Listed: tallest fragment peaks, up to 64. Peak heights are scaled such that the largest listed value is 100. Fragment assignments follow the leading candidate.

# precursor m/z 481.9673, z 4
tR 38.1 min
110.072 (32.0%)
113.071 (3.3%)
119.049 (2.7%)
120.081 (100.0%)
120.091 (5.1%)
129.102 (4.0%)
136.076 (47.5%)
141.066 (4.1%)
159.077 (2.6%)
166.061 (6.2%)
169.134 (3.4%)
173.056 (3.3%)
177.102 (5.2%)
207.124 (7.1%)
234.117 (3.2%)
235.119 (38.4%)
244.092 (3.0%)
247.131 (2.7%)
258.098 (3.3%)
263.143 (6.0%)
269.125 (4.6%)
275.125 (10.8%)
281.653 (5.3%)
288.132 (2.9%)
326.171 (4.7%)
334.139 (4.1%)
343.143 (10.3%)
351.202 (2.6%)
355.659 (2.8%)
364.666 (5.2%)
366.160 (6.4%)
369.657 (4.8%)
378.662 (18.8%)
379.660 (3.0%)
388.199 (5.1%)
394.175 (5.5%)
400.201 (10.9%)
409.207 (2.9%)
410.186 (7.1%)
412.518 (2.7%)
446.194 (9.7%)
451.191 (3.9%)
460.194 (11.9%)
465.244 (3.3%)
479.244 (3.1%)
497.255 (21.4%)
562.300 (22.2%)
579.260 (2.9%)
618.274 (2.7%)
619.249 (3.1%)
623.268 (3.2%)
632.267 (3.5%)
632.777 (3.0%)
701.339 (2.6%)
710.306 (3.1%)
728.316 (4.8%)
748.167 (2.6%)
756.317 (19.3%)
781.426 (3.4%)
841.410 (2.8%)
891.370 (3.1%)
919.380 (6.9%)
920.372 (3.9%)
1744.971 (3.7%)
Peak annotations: imm. H 110.072; imm. F 120.081; imm. Y 136.076; int. GT-H2O 141.066; int. GT 159.077; int. DG 173.056; int. PH-CO 207.124; int. PH 235.119; int. DGA 244.092; a2+ 247.131; y2+ 263.143; b2+ 275.125; b6-H2O++ 334.139; b6++ 343.143; int. PHM 366.160; b7-H2O++ 369.657; b7++ 378.662; b3-H2O+ 394.175; y3+ 400.201; b8-H2O++ 451.191; b8++ 460.194; y4-H2O+ 479.244; y4+ 497.255; b12-H2O++ 632.267; y6+ 701.339; b7+ 756.317; y8-H2O+ 841.410; b8+ 919.380
Candidate: HHHTDGAYFGTGFPHML, probability 0.99
Error: -3.8 ppm; Intensity explained: 71%; Bonds covered: 8 of 16; Protein: Casein kinase II subunit beta (CSNK2B, P67870); Position in protein: 151-167; Order not shown by the fragments: H3-G6, F9-T11, G12-F13, M16-L17

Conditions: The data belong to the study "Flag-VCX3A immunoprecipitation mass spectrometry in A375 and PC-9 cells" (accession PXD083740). The sample material stems from Homo sapiens. Sample conditions: material: nuclear extract; genotype: doxycycline-inducible 3xFlag-VCX3A; extract: anti-Flag immunoprecipitate. enzyme=trypsin. Data were collected with HCD fragmentation on Q Exactive HF.